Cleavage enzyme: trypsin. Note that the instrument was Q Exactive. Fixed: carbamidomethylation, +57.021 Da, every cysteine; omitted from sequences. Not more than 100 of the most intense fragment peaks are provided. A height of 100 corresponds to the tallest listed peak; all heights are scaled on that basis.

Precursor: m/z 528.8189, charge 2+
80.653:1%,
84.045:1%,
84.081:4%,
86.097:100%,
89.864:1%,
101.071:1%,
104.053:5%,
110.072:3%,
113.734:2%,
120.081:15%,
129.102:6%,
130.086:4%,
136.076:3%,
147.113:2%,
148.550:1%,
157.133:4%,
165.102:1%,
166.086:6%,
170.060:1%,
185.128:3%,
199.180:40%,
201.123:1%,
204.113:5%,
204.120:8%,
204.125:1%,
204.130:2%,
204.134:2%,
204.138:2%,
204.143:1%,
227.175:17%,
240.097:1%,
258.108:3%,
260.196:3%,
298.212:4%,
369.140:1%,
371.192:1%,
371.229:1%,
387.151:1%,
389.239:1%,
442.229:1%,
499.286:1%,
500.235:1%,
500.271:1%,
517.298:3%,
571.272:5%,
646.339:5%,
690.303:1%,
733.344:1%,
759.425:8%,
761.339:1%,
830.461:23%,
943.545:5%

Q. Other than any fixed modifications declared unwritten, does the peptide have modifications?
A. No reportable modification.

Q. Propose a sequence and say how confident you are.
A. ILALEQELK (prob. 99%)

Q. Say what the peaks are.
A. immonium E-H2O = 84.045, immonium K-NH3 = 84.081, immonium L/I = 86.097, immonium Q = 101.071, y1-H2O = 129.102, y1-NH3 = 130.086, y1 = 147.113, int(LA-CO) = 157.133, int(LA) = 185.128, a2 = 199.180, b2 = 227.175, int(EQ-H2O) = 240.097, int(EQ) = 258.108, y2 = 260.196, b3 = 298.212, int(EQE-H2O) = 369.140, int(LEQ) = 371.192, y3-H2O = 371.229, int(EQE) = 387.151, y3 = 389.239, int(ALEQ) = 442.229, y4-H2O = 499.286, int(LEQE) = 500.235, y4-NH3 = 500.271, y4 = 517.298, y5 = 646.339, y6 = 759.425, y7 = 830.461, y8 = 943.545